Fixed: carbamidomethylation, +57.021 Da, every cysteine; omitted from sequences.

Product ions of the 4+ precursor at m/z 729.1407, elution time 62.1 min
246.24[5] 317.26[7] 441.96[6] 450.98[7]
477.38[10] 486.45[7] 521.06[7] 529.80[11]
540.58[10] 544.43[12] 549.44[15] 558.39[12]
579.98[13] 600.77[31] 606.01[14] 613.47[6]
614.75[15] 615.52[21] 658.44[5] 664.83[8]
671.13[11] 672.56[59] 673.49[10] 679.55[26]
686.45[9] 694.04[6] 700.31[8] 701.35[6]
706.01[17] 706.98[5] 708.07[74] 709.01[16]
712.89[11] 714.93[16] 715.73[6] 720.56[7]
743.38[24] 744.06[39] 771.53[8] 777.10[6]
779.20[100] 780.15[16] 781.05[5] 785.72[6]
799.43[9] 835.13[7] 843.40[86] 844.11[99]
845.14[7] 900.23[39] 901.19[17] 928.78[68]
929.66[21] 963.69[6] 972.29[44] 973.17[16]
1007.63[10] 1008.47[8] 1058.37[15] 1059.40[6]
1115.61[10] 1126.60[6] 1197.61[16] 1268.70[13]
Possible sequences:
1) AAKQASEITASGIEAAANAAGQAAAQAASGKK | probable, 90%
Modifications: none | Molecular formula: C120H205N39O45 | Monoisotopic mass: 2912.4952 Da | Error: +13.2 ppm | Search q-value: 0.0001 | Observed mass: 2912.534 Da | Order taken from the database: A1-E7, A17-A19, A20-K32
Fragment annotation: 450.98 b9++ | 486.45 b10++ | 529.80 b11++ | 544.43 y12++ or y6-NH3 | 558.39 b12++ | 579.98 y13++ | 600.77 y20+++ | 614.75 b13++ | 658.44 a7 | 679.55 b14++ | 686.45 b7 | 706.01 y24+++ or b15-H2O++ | 708.07 y16++ | 714.93 b15++ | 743.38 y17++ or y8-NH3 | 771.53 a8 | 777.10 b17-H2O++ | 779.20 y18++ | 799.43 b8 | 843.40 y19++ or b18++ | 900.23 y20++ | 928.78 y21++ | 972.29 y22++ | 1007.63 y23++ | 1058.37 y24++ or b11 | 1115.61 b12

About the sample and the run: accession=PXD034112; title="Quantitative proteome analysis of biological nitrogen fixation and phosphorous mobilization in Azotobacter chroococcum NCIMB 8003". Sample conditions: organism: Azotobacter chroococcum; strain: NCIMB 8003; material: cells. The digestion used trypsin. Instrument used: Orbitrap Fusion. Fragmentation used: CID. Expect fragment mass errors of up to 0.5 m/z.